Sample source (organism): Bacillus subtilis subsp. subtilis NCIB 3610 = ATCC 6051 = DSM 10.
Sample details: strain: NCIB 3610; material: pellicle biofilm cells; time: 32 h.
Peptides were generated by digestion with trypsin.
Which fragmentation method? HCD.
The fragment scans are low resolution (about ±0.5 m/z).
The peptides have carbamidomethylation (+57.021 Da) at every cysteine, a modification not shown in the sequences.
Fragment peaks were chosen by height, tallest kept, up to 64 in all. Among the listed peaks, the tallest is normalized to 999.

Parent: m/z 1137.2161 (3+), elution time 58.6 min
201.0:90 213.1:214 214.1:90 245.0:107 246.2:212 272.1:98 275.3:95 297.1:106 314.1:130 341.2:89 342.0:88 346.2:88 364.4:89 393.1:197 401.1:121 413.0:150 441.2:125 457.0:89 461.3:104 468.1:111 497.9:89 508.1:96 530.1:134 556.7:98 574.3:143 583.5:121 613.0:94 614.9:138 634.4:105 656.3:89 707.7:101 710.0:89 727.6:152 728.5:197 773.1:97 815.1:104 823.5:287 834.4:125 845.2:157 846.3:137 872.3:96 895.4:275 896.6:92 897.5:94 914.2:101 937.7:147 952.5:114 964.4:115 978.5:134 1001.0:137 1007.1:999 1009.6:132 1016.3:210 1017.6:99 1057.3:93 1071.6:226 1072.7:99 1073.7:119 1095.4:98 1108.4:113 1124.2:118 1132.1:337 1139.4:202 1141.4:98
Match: LIHLRPDYSMIDYFHELTHDEEFDFVK
Match confidence: very high, 99%
Modified residues: none; Theoretical neutral mass: 3408.6125 Da; Error: +4.1 ppm; Explained intensity: 31%; Bond coverage: 6 of 26; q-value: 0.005; Source protein: Uncharacterized protein YdhF (ydhF, O05497); Location: 103-129; Order not fixed by the main ion series: L1-D7, Y8-S9, M10-F14, H15-F23, V26-K27
Ions assigned: 246.2 -> y2; 346.2 -> b3-18; 393.1 -> y3; 508.1 -> y4; 823.5 -> y13^2; 845.2 -> b7; 895.4 -> y7-18; 896.6 -> y7-18 13C; 978.5 -> y15^2 or y23^3; 1007.1 -> b16-18^2; 1016.3 -> b16^2 or y24^3; 1095.4 -> b9